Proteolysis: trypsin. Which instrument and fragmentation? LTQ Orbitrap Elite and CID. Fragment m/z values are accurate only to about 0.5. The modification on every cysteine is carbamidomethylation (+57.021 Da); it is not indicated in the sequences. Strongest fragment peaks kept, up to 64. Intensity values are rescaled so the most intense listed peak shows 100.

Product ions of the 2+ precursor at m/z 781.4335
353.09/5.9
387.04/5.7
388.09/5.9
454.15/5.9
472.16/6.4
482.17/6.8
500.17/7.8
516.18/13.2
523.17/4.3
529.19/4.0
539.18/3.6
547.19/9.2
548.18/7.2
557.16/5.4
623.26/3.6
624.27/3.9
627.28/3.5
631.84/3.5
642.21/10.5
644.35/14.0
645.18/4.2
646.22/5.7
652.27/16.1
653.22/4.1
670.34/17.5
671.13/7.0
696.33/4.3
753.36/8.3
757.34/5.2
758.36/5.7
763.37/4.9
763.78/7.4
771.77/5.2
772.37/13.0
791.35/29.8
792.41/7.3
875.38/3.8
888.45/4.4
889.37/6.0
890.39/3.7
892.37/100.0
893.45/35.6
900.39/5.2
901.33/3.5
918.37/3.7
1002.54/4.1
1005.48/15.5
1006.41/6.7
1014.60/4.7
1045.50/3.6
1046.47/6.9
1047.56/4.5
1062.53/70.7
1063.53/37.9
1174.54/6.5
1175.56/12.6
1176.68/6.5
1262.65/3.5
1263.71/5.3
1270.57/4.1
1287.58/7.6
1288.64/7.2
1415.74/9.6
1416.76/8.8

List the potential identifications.
  LGESLGITFQQIQK | 0.99

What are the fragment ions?
387.04: b4
388.09: y3
472.16: a5
482.17: b5-H2O
500.17: b5
516.18: y4
529.19: a6
539.18: b6-H2O
557.16: b6
627.28: y5-NH3
631.84: y11²⁺
642.21: a7
644.35: y5
645.18: y5 13C
652.27: b7-H2O
653.22: b7-H2O 13C
670.34: b7
696.33: y12²⁺
753.36: b8-H2O
772.37: prec-H2O²⁺
791.35: y6
792.41: y6 13C
875.38: y7-NH3
892.37: y7
893.45: y7 13C
900.39: b9-H2O
901.33: b9-H2O 13C
918.37: b9
1005.48: y8
1006.41: y8 13C
1045.50: y9-NH3
1046.47: b10
1047.56: b10 13C
1062.53: y9
1063.53: y9 13C
1174.54: b11
1175.56: y10
1176.68: y10 13C
1262.65: y11
1270.57: b12-NH3
1287.58: b12
1288.64: b12 13C
1415.74: b13
1416.76: b13 13C

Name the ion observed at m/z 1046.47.
It is b10 at m/z 1046.47: the first 10 residues (LGESLGITFQ), charge 1+.

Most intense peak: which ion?
What appears at m/z 892.37 is y7, namely the last 7 residues (TFQQIQK), charge 1+.

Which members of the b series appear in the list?
b4, b5, b6, b7, b9, b10, b11, b12 and b13.